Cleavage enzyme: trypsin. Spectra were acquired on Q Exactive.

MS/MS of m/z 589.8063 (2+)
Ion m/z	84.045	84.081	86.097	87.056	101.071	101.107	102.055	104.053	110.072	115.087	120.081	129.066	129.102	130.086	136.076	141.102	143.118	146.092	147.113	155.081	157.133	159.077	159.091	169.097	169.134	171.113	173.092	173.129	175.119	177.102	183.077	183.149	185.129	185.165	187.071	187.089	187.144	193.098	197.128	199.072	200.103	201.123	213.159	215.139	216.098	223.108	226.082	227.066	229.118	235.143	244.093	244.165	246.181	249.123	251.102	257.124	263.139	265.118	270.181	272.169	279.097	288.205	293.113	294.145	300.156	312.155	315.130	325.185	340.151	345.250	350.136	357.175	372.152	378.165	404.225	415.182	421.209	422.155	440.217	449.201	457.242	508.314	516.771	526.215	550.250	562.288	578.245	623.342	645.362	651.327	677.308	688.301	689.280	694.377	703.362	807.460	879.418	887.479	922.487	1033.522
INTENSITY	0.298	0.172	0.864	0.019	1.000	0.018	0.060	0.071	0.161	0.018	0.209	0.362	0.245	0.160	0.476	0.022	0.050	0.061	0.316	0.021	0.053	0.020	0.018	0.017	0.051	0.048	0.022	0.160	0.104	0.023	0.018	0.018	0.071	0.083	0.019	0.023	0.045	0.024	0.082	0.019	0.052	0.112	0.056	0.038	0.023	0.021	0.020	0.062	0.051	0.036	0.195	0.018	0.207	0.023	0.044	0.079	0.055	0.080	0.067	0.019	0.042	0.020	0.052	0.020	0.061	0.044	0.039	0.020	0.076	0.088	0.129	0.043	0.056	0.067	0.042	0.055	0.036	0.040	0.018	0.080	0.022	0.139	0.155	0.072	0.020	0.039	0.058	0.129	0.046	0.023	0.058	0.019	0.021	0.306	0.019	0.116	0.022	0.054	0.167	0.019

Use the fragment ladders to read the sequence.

Precursor neutral mass is 1177.598 Da (m/z 589.8063, charge state 2+).

y ladder (C-terminus first), start = water + proton (19.018):
y1 147.113: +128.095 = K
y2 246.181: +99.068 = V
y3 345.250: +99.069 = V
y4 508.314: +163.064 = Y
y5 623.342: +115.028 = D
y6 694.377: +71.035 = A
y7 807.460: +113.083 = L/I
y8 922.487: +115.027 = D
Last y ion to whole peptide (MH+): 256.12 = tentatively Q + Q

b series, N-terminal end first, starting from the mass of a proton (1.007):
b(n) 129.066: +128.059 = a gap, perhaps Q, or A + G
b(n) 257.124: +128.058 = Q
b(n) 372.152: +115.028 = D

The steps fix [128.059 Da]QDLADYVVK, where a mass stands for residues that they leave open. I and L are not distinguished.

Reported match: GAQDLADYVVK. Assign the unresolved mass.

128.059 = GA (calculated 128.059)
The whole peptide comes to 1177.598 Da, against 1177.598 measured.

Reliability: near certain
Assignments: y(1) = 147.113 | y(2) = 246.181 | y(3) = 345.250 | y(4) = 508.314 | y(5) = 623.342 | y(6) = 694.377 | y(7) = 807.460 | y(8) = 922.487 | b(2) = 129.066 | b(3) = 257.124 | b(4) = 372.152 | y(1)-H2O = 129.102 | y(1)-NH3 = 130.086 | y(9)-NH3 = 1033.522 | y(9)-H2O^2+ = 516.771 | a(2) = 101.071 | internal LA-CO = 157.133 | internal AD-CO = 159.077 | internal LA = 185.129 | internal AD = 187.071 | internal AQ = 200.103 | internal DL-CO = 201.123 | internal QD-CO = 216.098 | internal DL = 229.118 | internal YV-CO = 235.143 | internal QD = 244.093 | internal DY-CO = 251.102 | internal YV = 263.139 | internal DY = 279.097 | internal DLA = 300.156 | internal AQD = 315.130 | internal ADY = 350.136 | internal QDL = 357.175 | internal DYV = 378.165 | internal DLAD = 415.182 | internal ADYV = 449.201 | imm(Q-NH3) = 84.045 | imm(K-NH3) = 84.081 | imm(L/I) = 86.097 | imm(K) = 101.107 | imm(Y) = 136.076